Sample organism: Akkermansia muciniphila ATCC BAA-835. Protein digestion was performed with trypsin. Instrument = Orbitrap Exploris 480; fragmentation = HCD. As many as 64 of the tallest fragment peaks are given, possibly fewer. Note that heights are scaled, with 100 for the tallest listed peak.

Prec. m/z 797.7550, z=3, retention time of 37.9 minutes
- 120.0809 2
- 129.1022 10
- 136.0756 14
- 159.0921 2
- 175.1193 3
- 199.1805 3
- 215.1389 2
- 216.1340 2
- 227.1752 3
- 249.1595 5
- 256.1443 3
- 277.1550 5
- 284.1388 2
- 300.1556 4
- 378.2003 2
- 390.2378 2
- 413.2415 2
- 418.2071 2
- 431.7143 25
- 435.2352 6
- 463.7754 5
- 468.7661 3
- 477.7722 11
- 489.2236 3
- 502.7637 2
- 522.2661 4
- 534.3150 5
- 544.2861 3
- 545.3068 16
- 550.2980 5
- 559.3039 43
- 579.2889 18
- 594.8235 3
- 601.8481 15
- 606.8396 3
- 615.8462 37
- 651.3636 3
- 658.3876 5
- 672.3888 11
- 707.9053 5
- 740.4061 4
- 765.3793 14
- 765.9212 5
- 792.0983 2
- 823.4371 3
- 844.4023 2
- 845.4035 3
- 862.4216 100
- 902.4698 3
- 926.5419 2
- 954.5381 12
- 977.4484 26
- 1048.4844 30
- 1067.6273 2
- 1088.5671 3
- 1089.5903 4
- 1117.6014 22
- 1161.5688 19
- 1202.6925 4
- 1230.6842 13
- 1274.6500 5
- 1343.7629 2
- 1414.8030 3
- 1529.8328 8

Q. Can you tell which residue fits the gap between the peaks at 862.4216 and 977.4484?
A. Subtraction gives 115.0268, which matches the residue mass of aspartate (D) (115.0269).

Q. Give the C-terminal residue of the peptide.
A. R, that is, arginine.

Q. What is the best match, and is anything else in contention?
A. SKDGRPVTLYILADPWGSPYR
Assignment confidence: 99%
Close rivals: none close

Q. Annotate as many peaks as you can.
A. imm(Y) (136.0756); imm(W) (159.0921); y1 (175.1193); int. IL-CO (199.1805); int. TL (215.1389); b2 (216.1340); int. IL (227.1752); int. LY-CO (249.1595); int. PW-CO (256.1443); int. LY (277.1550); int. PW (284.1388); int. LAD (300.1556); int. TLY (378.2003); int. LYI (390.2378); int. ILAD (413.2415); y3-NH3 (418.2071); y7++ (431.7143); y3 (435.2352); b9-H2O++ (468.7661); b9++ (477.7722); y8++ (489.2236); y4 (522.2661); b5 (544.2861); b10-H2O++ (550.2980); b10++ (559.3039); y5 (579.2889); b11-H2O++ (606.8396); b11++ (615.8462); b12++ (672.3888); b13++ (707.9053); b7 (740.4061); b8-H2O (823.4371); y7-H2O (844.4023); y7 (862.4216); a9 (926.5419); b9 (954.5381); y8 (977.4484); y9 (1048.4844); y19++ (1088.5671); b10 (1117.6014); y10 (1161.5688); a11 (1202.6925); b11 (1230.6842); y11 (1274.6500); b12 (1343.7629); b13 (1414.8030); b14 (1529.8328)

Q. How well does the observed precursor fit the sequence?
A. Computed m/z 797.7534, giving +2.0 ppm error.

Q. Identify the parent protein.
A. Prepilin-type N-terminal cleavage/methylation domain-containing protein (Amuc_1583, B2ULL6), residues 142 to 162.